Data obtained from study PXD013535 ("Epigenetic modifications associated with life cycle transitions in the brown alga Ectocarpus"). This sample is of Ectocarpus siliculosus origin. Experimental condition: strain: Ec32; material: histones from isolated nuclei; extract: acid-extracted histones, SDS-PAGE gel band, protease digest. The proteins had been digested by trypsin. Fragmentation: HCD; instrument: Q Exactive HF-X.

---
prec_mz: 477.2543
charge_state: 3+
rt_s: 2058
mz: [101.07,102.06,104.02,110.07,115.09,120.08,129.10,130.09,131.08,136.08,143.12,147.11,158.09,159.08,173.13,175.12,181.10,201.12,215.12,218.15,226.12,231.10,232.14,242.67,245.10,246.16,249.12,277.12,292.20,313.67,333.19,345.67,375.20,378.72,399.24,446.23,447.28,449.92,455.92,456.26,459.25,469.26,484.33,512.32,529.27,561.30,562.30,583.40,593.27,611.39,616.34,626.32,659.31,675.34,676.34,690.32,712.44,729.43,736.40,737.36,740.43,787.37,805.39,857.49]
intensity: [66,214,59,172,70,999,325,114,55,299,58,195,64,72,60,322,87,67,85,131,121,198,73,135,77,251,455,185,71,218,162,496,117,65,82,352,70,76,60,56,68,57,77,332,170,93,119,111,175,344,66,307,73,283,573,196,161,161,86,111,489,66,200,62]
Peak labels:
y1+: 175.12
y2+: 246.16
y3+: 375.20
y5+: 593.27
y6+: 690.32
y6++: 345.67
b3+: 399.24
b4+: 512.32
b5+: 611.39
b6+: 740.43
y1-NH3+: 158.09
y5-CH4SO+: 529.27
y6-CH4SO+: 626.32
y6-CH4SO++: 313.67
a4+: 484.33
a6+: 712.44
precursor-CH4SO+++: 455.92
Imm-E: 102.06
Putative peptide: IRELVEPM(+15.99)AEAR, very strong, 99%
Mods: oxidation on M8
Molecular formula: C60H104N18O20S
Monoisotopic mass: 1428.7395 Da
Precursor mass error: +1.1 ppm
Matched intensity: 36%
Bond coverage: 8 of 11
Species: Ectocarpus siliculosus
Measured neutral mass: 1428.741 Da